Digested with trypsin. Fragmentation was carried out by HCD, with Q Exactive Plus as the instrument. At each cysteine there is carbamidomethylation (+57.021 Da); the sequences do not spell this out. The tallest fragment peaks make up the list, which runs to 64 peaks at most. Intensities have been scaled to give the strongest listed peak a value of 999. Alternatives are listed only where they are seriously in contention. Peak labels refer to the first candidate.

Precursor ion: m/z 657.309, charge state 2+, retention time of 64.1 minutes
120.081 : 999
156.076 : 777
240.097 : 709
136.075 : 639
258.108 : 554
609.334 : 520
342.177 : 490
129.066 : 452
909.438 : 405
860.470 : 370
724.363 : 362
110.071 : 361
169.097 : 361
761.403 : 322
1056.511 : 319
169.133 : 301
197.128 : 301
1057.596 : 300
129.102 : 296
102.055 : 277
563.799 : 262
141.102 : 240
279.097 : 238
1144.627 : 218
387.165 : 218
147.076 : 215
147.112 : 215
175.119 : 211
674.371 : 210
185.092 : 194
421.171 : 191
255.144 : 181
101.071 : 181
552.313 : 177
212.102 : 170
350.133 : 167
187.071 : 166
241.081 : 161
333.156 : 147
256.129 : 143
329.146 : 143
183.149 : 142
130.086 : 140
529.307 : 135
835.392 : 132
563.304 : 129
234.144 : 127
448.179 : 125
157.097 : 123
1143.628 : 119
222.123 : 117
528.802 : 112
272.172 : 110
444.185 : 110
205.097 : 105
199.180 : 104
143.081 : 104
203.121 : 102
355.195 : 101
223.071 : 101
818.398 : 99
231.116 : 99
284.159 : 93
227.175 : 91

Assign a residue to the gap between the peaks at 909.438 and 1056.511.
Gap: 147.073 | Match: phenylalanine (F) | Residue mass: 147.068

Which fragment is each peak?
156.076	y(1)
255.144	y(2)
342.177	y(3)
552.313	y(5)
609.334	y(6)
724.363	y(7)
909.438	y(9)
1056.511	y(10)
258.108	b(2)
835.392	y(8)-NH3
240.097	b(2)-H2O
241.081	b(2)-NH3
387.165	b(3)-H2O
444.185	b(4)-H2O
102.055	a(1)
205.097	FG internal
333.156	QFG internal
355.195	GPIS internal
448.179	FGQD internal
101.071	imm Q
110.071	imm H
120.081	imm F

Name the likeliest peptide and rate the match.
EQFGQDGPISVH (0.99)

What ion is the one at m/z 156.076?
For m/z 156.076, the assignment is y(1): the last residue (H), charge 1+.

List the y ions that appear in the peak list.
y1, y2, y3, y5, y6, y7, y9 and y10.

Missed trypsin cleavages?
Zero missed sites.